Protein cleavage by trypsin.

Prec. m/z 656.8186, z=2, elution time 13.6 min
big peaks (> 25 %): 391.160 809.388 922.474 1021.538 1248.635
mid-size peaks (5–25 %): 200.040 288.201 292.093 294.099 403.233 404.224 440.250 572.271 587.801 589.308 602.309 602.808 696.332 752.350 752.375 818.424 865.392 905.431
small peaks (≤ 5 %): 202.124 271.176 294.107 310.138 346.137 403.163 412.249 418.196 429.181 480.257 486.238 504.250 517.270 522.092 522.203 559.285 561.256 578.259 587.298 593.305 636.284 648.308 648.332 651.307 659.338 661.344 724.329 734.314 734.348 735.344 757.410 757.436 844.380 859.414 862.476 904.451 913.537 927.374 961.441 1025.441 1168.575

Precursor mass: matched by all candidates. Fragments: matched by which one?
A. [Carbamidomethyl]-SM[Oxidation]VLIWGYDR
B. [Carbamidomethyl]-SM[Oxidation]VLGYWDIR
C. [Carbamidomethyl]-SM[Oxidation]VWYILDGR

Choose B, [Carbamidomethyl]-SM[Oxidation]VLGYWDIR.

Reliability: probable
Assigned peaks:
* 271.176 = y2-NH3
* 288.201 = y2
* 292.093 = b2
* 391.160 = b3
* 403.233 = y3
* 440.250 = b4-CH4SO
* 486.238 = b4-H2O
* 504.250 = b4
* 561.256 = b5
* 572.271 = y4-NH3
* 578.259 = internal YWDI
* 589.308 = y4
* 648.308 = parent-NH3^2
* 696.332 = a6
* 724.329 = b6
* 734.348 = y5-H2O
* 735.344 = y5-NH3
* 752.375 = y5
* 809.388 = y6
* 904.451 = y7-H2O
* 905.431 = y7-NH3
* 922.474 = y7
* 961.441 = b8-CH4SO
* 1021.538 = y8
* 1025.441 = b8
* 1168.575 = y9